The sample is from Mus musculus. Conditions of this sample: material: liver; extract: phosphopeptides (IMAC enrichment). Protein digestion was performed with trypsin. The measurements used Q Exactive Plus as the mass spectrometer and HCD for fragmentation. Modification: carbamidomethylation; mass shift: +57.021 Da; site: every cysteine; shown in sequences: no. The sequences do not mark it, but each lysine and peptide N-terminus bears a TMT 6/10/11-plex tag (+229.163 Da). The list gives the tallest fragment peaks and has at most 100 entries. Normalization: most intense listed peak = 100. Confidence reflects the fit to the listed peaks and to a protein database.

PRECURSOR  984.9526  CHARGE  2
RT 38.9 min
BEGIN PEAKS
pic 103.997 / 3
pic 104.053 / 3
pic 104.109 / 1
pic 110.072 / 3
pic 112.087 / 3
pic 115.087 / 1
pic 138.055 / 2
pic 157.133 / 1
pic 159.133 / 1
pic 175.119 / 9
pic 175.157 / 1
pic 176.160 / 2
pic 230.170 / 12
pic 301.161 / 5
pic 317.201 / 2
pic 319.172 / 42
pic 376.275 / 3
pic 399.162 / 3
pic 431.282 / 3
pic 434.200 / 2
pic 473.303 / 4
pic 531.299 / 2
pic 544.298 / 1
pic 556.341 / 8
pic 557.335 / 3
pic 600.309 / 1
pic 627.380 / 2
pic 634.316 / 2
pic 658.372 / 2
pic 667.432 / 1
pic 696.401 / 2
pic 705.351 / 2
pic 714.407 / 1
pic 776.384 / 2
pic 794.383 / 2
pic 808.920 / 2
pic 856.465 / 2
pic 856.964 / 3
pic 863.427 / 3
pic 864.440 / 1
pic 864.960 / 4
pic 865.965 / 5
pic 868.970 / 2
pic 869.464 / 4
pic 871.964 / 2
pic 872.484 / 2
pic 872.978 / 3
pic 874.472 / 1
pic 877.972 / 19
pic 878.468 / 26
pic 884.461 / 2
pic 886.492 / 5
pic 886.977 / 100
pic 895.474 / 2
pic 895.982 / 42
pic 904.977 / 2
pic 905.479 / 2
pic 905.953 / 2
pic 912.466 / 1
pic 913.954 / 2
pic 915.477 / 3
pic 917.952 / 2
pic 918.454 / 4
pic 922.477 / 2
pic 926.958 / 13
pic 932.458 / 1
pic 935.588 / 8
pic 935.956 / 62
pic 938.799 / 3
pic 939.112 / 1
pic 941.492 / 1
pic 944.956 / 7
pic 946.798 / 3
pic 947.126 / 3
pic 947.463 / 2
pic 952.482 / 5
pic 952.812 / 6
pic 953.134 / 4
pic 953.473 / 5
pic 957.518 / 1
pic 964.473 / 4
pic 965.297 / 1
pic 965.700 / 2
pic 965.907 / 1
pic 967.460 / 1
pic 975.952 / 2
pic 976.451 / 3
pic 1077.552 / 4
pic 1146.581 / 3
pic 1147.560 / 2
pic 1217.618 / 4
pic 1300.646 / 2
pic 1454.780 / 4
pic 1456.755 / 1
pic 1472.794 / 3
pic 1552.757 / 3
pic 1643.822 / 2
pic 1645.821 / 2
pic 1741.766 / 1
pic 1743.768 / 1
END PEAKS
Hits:
1. SRT[Phospho]AS[Phospho]LTSAASIDGSR (good)
Mods: phosphorylation on T3 and phosphorylation on S5
Chemical formula: C70[13C]4H132N23[15N]O34P2
Explained intensity: 33%
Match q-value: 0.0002
Species: Mus musculus
Identified fragments: immonium R-NH3 112.087; y1 175.119; whole tag 230.170; y3-H2O 301.161; b1 317.201; y3 319.172; y4 434.200; b2 473.303; b3-H3PO4 556.341; b4-H3PO4 627.380; y6 634.316; y7 705.351; y8 776.384; b5-H3PO4 794.383; y9 863.427; precursor-H3PO4²⁺ 935.956; y10 964.473; precursor-H2O²⁺ 975.952; precursor-NH3²⁺ 976.451; y11 1077.552; y12-H3PO4 1146.581; y13-H3PO4 1217.618; b13-H3PO4 1552.757